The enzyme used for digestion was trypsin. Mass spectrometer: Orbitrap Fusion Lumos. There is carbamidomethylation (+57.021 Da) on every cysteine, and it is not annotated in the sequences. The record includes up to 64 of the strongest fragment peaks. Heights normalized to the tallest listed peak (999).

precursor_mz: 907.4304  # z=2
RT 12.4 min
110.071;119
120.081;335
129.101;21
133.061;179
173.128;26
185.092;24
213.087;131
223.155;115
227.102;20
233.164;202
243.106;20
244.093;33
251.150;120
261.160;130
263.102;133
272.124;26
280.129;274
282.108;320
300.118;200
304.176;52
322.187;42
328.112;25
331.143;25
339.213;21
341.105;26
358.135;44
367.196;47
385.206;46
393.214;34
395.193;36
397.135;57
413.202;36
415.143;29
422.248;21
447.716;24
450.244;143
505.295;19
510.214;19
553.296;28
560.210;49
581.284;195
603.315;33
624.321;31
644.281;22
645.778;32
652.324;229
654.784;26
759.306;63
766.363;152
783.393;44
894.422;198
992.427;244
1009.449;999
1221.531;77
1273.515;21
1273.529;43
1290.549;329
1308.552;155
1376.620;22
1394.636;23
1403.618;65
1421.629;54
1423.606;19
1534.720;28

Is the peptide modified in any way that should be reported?
Negative.

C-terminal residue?
N, that is, asparagine.

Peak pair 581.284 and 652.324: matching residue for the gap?
The spacing of 71.040 matches alanine (A), whose residue mass is 71.037.

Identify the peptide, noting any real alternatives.
HIAQMANQDPDSILFN
Conf.: 99%
Runners-up: nothing close

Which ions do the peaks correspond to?
110.071 is Imm-H; 120.081 is Imm-F; 133.061 is y_1; 185.092 is int. DP-CO; 213.087 is int. DP; 223.155 is a_2; 233.164 is int. LF-CO; 243.106 is int. NQ; 244.093 is int. QD; 251.150 is b_2; 261.160 is int. LF; 263.102 is y_2-NH3; 280.129 is y_2; 282.108 is int. PDS-H2O; 300.118 is int. PDS; 304.176 is b_3-H2O; 322.187 is b_3; 328.112 is int. DPD; 331.143 is int. AQM; 358.135 is int. NQD; 393.214 is y_3; 413.202 is int. PDSI; 415.143 is int. DPDS; 422.248 is a_4; 447.716 is b_8 2+; 450.244 is b_4; 581.284 is b_5; 645.778 is b_12-H2O 2+; 652.324 is b_6; 654.784 is b_12 2+; 766.363 is b_7; 894.422 is b_8; 992.427 is b_9-NH3; 1009.449 is b_9; 1221.531 is b_11; 1290.549 is b_12-H2O; 1308.552 is b_12; 1534.720 is b_14

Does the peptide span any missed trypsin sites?
Missed cleavages: none.